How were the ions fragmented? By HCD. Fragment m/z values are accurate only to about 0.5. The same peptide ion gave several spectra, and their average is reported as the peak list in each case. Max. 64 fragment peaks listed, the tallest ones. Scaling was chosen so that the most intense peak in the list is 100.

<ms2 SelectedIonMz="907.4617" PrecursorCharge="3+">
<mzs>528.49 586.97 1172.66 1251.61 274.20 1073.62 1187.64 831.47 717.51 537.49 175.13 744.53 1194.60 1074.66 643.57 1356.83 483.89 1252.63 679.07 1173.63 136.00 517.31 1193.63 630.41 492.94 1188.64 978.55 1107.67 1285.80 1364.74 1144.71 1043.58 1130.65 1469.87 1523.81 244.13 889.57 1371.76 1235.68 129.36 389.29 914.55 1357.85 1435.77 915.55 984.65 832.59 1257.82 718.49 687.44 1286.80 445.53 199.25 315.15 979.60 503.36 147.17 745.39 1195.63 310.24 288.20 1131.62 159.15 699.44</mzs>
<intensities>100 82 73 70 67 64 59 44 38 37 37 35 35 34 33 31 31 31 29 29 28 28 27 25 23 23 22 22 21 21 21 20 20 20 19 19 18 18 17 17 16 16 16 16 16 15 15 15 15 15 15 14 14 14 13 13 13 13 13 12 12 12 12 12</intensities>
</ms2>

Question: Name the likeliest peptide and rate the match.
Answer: RLTC(cam)VSPTSAVIALGSEM(ox)SGGIQDVR [99%]

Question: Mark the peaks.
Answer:
y1	175.13
y2	274.20
y3	389.29
y4	517.31
y6	687.44
y7	744.53
y8	831.47
y9	978.55
y10	1107.67
y11	1194.60
y12	1251.61
y13	1364.74
y14	1435.77
b2^2+	136.00
b6	717.51
b10	1073.62
b10^2+	537.49
b11	1172.66
b11^2+	586.97
b12	1285.80
b12^2+	643.57
b13	1356.83
b13^2+	679.07
b14	1469.87
b6-H2O	699.44
b9-H2O	984.65
a4	503.36
a11	1144.71
y5 or b5	630.41
y7 isotope	745.39
y8 isotope	832.59
y9 isotope	979.60
b10 isotope	1074.66
b11 isotope	1173.63
y11 isotope	1195.63
y12 isotope	1252.63
b12 isotope	1286.80
b13 isotope	1357.85

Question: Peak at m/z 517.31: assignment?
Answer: The signal at m/z 517.31 corresponds to y4, namely the last 4 residues (QDVR), charge 1+.

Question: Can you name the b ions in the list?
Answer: b2, b6, b10, b11, b12, b13 and b14.

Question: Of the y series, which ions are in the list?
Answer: y1, y2, y3, y4, y6, y7, y8, y9, y10, y11, y12, y13 and y14.